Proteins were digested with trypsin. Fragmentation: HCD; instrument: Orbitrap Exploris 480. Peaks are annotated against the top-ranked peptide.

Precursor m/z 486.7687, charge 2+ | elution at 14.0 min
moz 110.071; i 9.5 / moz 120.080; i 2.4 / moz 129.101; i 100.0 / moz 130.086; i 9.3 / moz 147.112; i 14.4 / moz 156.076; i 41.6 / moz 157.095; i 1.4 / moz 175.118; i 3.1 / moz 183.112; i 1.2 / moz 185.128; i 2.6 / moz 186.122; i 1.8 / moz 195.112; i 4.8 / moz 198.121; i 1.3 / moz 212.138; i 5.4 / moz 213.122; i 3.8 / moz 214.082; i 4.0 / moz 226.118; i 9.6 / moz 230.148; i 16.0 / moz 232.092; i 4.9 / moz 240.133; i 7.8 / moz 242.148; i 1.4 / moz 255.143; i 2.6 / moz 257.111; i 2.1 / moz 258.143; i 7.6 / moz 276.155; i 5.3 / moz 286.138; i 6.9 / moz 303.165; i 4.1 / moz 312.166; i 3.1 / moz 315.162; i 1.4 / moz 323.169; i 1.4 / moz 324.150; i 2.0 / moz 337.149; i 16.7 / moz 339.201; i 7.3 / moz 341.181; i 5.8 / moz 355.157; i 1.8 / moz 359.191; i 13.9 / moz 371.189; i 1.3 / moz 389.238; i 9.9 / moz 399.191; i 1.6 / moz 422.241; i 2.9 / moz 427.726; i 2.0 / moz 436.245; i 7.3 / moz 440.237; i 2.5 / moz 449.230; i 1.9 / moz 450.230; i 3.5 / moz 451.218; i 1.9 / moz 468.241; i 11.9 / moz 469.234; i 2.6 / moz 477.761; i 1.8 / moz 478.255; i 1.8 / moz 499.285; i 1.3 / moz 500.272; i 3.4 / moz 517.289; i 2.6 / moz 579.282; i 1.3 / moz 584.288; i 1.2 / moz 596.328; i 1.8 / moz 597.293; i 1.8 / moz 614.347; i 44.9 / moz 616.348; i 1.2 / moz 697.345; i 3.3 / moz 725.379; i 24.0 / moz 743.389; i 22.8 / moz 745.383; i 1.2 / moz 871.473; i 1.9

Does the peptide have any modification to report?
No reportable modification.

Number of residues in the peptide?
It contains 8 residues.

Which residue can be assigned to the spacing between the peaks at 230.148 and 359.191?
The separation is 129.043, consistent with glutamate (E) at residue mass 129.043.

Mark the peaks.
147.112 [y1]; 276.155 [y2]; 389.238 [y3]; 614.347 [y5]; 743.389 [y6]; 436.245 [y7^2]; 230.148 [b2]; 359.191 [b3]; 129.101 [y1-H2O]; 130.086 [y1-NH3]; 258.143 [y2-H2O]; 499.285 [y4-H2O]; 500.272 [y4-NH3]; 725.379 [y6-H2O]; 212.138 [b2-H2O]; 213.122 [b2-NH3]; 341.181 [b3-H2O]; 477.761 [p-H2O^2]; 478.255 [p-NH3^2]; 198.121 [int(PQ-CO)]; 226.118 [int(PQ)]; 242.148 [int(QL)]; 337.149 [int(EPQ-H2O)]; 339.201 [int(PQL)]; 355.157 [int(EPQ)]; 371.189 [int(QLE)]; 468.241 [int(EPQL)]

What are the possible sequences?
TKEPQLEK
Estimated confidence: firm
Runners-up: nothing close

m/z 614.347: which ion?
The peak at m/z 614.347 is the ion y5, which here means the last 5 residues (PQLEK), charge 1+.

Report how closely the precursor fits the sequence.
Taking 486.7717 as the calculated m/z, the error equals -6.1 ppm.

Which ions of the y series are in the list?
y1, y2, y3, y5, y6 and y7.